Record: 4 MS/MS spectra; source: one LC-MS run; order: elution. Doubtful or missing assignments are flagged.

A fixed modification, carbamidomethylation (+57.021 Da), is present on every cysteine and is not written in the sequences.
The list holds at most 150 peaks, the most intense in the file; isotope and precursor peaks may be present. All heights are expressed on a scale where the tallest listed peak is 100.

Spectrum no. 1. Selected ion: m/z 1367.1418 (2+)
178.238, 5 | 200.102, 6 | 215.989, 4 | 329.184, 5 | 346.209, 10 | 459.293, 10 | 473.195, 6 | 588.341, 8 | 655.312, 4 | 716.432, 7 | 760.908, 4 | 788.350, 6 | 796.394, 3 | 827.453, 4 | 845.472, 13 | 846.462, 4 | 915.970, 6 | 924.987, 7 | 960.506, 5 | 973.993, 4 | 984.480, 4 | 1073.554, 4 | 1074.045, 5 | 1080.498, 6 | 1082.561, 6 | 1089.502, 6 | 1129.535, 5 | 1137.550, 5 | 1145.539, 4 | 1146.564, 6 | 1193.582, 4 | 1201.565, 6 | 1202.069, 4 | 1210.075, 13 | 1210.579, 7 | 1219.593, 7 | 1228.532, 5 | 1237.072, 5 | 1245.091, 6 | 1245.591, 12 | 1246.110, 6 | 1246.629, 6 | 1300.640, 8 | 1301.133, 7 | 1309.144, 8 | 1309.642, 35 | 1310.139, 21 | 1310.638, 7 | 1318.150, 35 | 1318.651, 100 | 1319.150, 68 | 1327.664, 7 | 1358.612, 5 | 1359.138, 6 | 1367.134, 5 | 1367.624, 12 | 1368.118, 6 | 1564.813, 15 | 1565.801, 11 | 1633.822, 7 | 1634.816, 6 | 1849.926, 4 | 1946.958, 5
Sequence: GSAQESLDTIS[Phospho]PKNQHDEKELQAK
Probability: 0.90
Alternative assignments: GSAQESLDT[Phospho]ISPKNQHDEKELQAK (prob. 0.05)
The fragments leave the site open.
PTMs: phosphorylation on S11 | Backbone bonds with an ion: 9 of 23
Fragment matches for the first candidate: p-H3PO4++ iso1 1318.651 | p-H3PO4++ iso2 1319.150 | p-H3PO4++ 1318.150 | y13 1564.813 | y7 845.472 | b23-H3PO4++ iso1 1245.591 | y3 346.209 | y4 459.293 | y5 588.341 | y6 716.432 | y14-H3PO4 1633.822 | y22-H3PO4++ 1246.110 | b8 788.350 | b23-H3PO4++ 1245.091 | b5 473.195 | y14-H3PO4 iso1 1634.816 | y20-H3PO4++ 1146.564 | y3-NH3 329.184 | p-NH3++ 1358.612 | y8 960.506 | b21-H3PO4++ 1145.539 | y7-H2O 827.453 | b7-H2O 655.312 | b10-H2O 984.480

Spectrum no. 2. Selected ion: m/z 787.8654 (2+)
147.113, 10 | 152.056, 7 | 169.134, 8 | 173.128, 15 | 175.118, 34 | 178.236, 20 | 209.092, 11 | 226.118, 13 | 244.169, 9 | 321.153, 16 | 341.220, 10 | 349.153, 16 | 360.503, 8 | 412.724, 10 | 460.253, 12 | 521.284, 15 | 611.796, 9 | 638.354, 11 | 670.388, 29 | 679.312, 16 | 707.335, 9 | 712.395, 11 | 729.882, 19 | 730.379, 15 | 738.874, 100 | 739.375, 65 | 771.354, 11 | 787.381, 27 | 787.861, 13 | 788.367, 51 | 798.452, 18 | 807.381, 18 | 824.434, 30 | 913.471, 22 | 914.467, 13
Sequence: [Gln->pyro-Glu]-QPS[Phospho]ASKDQPLAVDR
Probability: 0.75
Alternative assignments: [Gln->pyro-Glu]-QPSAS[Phospho]KDQPLAVDR (prob. 0.25)
The fragments leave the site open.
Fragment matches for the first candidate: p-H3PO4++ 738.874 | p-H3PO4++ iso1 739.375 | y1 175.118 | y6 670.388 | y8 913.471 | y7 798.452 | b4-H3PO4 349.153 | b7-H3PO4 679.312 | y9++ 521.284 | int(QP) 226.118 | y8 iso1 914.467 | p++ 787.861 | y4 460.253 | b2 209.092

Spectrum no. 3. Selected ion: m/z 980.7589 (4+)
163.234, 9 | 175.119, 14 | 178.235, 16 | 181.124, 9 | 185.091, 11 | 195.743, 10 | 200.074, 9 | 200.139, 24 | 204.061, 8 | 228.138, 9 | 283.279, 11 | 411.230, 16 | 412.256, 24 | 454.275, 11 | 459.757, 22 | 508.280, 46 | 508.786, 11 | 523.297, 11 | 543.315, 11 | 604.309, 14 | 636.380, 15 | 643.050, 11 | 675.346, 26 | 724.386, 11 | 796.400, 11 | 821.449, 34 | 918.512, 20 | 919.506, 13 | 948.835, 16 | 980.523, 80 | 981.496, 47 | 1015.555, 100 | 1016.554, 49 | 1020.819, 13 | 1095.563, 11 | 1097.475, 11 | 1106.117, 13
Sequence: TAS[Phospho]LPAIPNPFPELTGAAPGSPPSVAPSSLPPPPSQPPAK
Probability: 0.20
Alternative assignments: TASLPAIPNPFPELTGAAPGS[Phospho]PPSVAPSSLPPPPSQPPAK (prob. 0.15); T[Phospho]ASLPAIPNPFPELTGAAPGSPPSVAPSSLPPPPSQPPAK (prob. 0.10)
The fragments leave the site open.
Fragment matches for the first candidate: y10 1015.555 | y10 iso1 1016.554 | y10++ 508.280 | y8 821.449 | y2-H2O 200.139 | y4 412.256 | y9++ 459.757 | y9 918.512 | y8++ 411.230 | b7-H3PO4 636.380 | int(PPPPSQ) 604.309 | y7 724.386 | y10++ iso1 508.786 | b6-H3PO4 523.297 | int(SP) 185.091

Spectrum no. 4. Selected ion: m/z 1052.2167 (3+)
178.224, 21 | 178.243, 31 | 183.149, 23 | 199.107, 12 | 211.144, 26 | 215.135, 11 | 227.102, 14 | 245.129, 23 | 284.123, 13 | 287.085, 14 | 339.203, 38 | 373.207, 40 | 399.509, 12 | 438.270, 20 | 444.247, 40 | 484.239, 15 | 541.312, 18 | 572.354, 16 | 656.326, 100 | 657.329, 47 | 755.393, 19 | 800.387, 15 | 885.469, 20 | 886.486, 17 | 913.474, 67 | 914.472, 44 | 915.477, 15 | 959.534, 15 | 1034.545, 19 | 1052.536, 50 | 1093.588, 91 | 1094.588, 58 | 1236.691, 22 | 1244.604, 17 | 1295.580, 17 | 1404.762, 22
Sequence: KGGQAVDSGIPLLSVS[Phospho]DPFIPLQVPDAPEK
Probability: 0.65
Alternative assignments: KGGQAVDSGIPLLS[Phospho]VSDPFIPLQVPDAPEK (prob. 0.25)
The fragments leave the site open.
Fragment matches for the first candidate: b7 656.326 | y10 1093.588 | b10 913.474 | y10 iso1 1094.588 | b7 iso1 657.329 | b10 iso1 914.472 | y4 444.247 | y3 373.207 | int(PLQ) 339.203 | int(IP) 211.144 | int(PF) 245.129 | int(IP-CO) 183.149 | b15-H2O 1404.762 | b13 1236.691 | int(PLQV) 438.270 | y7 755.393 | b6 541.312 | b10 iso2 915.477 | b9 800.387 | int(PE) 227.102 | int(PDA) 284.123 | int(PE-CO) 199.107

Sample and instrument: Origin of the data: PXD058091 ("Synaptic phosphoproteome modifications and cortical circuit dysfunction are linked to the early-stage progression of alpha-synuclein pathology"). Sample organism: Mus musculus. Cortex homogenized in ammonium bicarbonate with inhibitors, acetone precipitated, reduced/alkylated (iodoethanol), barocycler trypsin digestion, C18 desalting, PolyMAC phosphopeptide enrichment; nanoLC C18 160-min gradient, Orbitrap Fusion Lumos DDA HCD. Sample details: strain: C57; material: sensorimotor cortex homogenate; treatment: alpha-synuclein preformed fibrils; time: 3 months post-injection; extract: phosphopeptide enrichment (PolyMAC). For digestion, trypsin was used. Precursors were fragmented using HCD; instrument: Orbitrap Fusion Lumos.